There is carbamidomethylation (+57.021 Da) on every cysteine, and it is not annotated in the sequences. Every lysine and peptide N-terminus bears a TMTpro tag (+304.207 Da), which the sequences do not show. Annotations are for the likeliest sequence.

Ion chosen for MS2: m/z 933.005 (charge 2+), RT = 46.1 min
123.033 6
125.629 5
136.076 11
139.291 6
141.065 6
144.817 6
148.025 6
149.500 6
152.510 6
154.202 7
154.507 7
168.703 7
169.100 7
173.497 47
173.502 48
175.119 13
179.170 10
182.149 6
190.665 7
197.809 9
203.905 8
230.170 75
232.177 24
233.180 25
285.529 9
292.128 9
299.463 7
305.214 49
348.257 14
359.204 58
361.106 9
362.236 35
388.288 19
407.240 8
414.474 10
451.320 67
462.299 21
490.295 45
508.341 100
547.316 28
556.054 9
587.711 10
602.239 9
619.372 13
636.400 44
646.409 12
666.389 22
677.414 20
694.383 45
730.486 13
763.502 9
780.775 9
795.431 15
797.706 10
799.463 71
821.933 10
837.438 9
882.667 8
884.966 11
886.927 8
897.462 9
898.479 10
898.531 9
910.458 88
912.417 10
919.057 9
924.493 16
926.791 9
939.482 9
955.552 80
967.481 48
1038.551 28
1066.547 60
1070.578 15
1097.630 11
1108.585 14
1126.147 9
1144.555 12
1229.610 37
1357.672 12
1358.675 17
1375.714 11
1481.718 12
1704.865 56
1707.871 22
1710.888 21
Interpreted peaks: y1 +K at 451.320 | y2 +G at 508.341 | y3 +Q at 636.400 | y4 +Y at 799.463 | y5 +V at 898.531 | y6 +G at 955.552 | y7 +D at 1070.578 | y10 +GFT at 1375.714 | b1 +G at 362.236 | b2 +Q at 490.295 | b3 +G at 547.316 | b4 +F at 694.383 | b5 +T at 795.431 | b6 +D at 910.458 | b7 +G at 967.481 | b8 +V at 1066.547 | b9 +Y at 1229.610 | b10 +Q at 1357.672 | y3-NH3 at 619.372 | a2 at 462.299 | a4 at 666.389 | a7 at 939.482 | a8 at 1038.551 | parent-NH3^2 at 924.493 | YQ internal at 292.128 | imm. Y at 136.076 | cleaved tag at 305.214 | b10 13C at 1358.675
Peptide call: GQGFTDGVYQGK (confidence 99%)
Modified residues: only the fixed ones; Theoretical neutral mass: 1863.9976 Da; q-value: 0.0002; Protein's organism: Rattus norvegicus; Measured neutral mass: 1863.995 Da

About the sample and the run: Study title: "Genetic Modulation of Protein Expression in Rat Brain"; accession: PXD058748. This one is from Rattus norvegicus. The sample: material: whole brain. enzyme=trypsin. Spectra were acquired by HCD fragmentation; the instrument was Orbitrap Fusion.